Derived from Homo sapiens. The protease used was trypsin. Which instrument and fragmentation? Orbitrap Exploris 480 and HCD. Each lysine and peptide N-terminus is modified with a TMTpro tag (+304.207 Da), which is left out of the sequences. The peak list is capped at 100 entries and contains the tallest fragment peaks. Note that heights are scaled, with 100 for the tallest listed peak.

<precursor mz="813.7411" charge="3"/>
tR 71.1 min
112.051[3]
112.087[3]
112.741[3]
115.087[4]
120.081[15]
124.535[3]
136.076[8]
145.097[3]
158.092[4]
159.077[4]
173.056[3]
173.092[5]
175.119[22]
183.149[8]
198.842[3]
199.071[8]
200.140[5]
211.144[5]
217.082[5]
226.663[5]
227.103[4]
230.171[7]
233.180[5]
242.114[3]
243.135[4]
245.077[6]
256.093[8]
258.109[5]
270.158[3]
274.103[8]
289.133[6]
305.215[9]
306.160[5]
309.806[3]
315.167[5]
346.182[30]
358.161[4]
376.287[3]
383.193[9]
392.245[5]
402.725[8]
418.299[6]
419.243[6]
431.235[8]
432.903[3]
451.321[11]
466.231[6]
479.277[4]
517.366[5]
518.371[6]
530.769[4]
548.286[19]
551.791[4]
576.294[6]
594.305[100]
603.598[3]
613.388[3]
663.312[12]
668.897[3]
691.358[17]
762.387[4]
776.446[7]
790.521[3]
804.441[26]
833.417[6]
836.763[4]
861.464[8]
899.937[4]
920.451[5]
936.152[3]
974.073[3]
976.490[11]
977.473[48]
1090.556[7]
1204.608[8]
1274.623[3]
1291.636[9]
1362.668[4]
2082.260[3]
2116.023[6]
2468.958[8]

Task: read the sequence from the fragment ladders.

Converting the precursor at m/z 813.7411 (3+) to neutral mass gives 2438.201 Da.

Start at 19.018 (water plus a proton) and follow the y series from the C-terminus:
y1 175.119: +156.101 = R
y2 306.160: +131.041 = M
y3 419.243: +113.083 = L/I
y4 548.286: +129.043 = E
y5 663.312: +115.026 = D
y6 762.387: +99.075 = V
y7 833.417: +71.030 = A
y8 920.451: +87.034 = S
y9 977.473: +57.022 = G
y10 1090.556: +113.083 = L/I
y11 1204.608: +114.052 = N
y12 1291.636: +87.028 = S
y13 1362.668: +71.032 = A
What remains between the final y ion and the whole peptide (MH+)? 1076.54 = an open gap

b ladder (N-terminus first), start = proton (1.007):
b1 392.245: +391.238 = S with the terminal +304.21
b2 479.277: +87.032 = S
b3 594.305: +115.028 = D
b4 691.358: +97.053 = P
b5 804.441: +113.083 = L/I
b6 861.464: +57.023 = G
b7 976.490: +115.026 = D

Joining the ladders at b 976.490 and y 1362.668: 101.06 = T

The peptide matched here is SSDPLGDTASNLGSAVDELMR; its mass is calculated as 2438.192 Da. These steps cannot tell L from I.

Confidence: near certain, 99%
Interpreted peaks:
* 594.31 = b3
* 977.47 = y9
* 804.44 = b5
* 175.12 = y1
* 548.29 = y4
* 691.36 = b4
* 663.31 = y5
* 976.49 = b7
* 305.22 = tag ion
* 1291.64 = y12
* 383.19 = int(DPLG)
* 861.46 = b6
* 256.09 = int(GDT-H2O)
* 183.15 = int(PL-CO)
* 199.07 = int(DT-H2O)
* 1204.61 = y11
* 274.10 = int(GDT)
* 776.45 = a5
* 1090.56 = y10
* 576.29 = b3-H2O
* 833.42 = y7
* 245.08 = int(DE)
* 419.24 = y3
* 2116.02 = b19-H2O
* 289.13 = y2-NH3
* 920.45 = y8
* 217.08 = int(DT)
* 315.17 = int(SNL)
* 173.09 = int(TA)
* 306.16 = y2
* 392.25 = b1
* 211.14 = int(PL)
* 762.39 = y6
* 479.28 = b2
* 358.16 = int(DEL)
* 1362.67 = y13
* 158.09 = y1-NH3
* 159.08 = int(AS)
* 243.14 = int(EL)
* 112.09 = immonium R-NH3
* 145.10 = int(TA-CO)
* 173.06 = int(GD)